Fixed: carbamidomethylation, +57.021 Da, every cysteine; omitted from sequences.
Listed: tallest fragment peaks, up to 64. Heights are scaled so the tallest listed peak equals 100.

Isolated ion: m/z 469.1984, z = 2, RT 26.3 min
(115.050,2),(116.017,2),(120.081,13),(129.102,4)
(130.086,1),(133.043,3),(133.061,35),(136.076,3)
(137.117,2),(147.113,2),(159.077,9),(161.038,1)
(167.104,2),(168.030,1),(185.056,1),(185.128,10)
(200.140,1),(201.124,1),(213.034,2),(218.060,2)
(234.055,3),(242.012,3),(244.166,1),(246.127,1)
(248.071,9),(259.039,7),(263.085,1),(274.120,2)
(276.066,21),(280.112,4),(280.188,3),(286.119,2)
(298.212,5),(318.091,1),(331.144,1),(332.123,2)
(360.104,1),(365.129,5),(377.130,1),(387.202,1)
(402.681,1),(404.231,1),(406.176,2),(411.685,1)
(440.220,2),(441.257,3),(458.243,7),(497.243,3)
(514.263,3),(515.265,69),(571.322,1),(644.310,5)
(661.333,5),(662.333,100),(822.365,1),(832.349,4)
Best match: DCFGCLR(+10.01) (prob. 99%)
PTMs: a heavy SILAC label on R7 | Explained intensity: 65% | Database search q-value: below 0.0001 | From protein: Barrier-to-autointegration factor (BANF1, O75531) | Position in protein: 76-82
Explained peaks:
* 120.08 = immonium F
* 133.04 = immonium C(cam)
* 185.13 = y1
* 218.06 = int. GC
* 246.13 = int. CL-CO
* 248.07 = a2
* 274.12 = int. CL
* 276.07 = b2
* 298.21 = y2
* 331.14 = int. GCL
* 365.13 = int. CFG
* 411.69 = y6++
* 458.24 = y3
* 515.27 = y4
* 662.33 = y5
* 822.37 = y6

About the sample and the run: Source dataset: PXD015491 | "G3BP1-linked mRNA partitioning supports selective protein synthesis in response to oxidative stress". Origin (species): Homo sapiens. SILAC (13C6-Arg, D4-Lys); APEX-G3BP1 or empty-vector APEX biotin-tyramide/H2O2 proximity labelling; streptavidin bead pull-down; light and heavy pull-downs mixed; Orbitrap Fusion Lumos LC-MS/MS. Recorded for this sample: strain: PC-3; material: cells; extract: streptavidin pull-down of APEX-biotinylated proteins; silac mix: light empty-vector APEX control and heavy APEX-G3BP1. Digest: trypsin. Instrument: Orbitrap Fusion Lumos (fragmentation by HCD).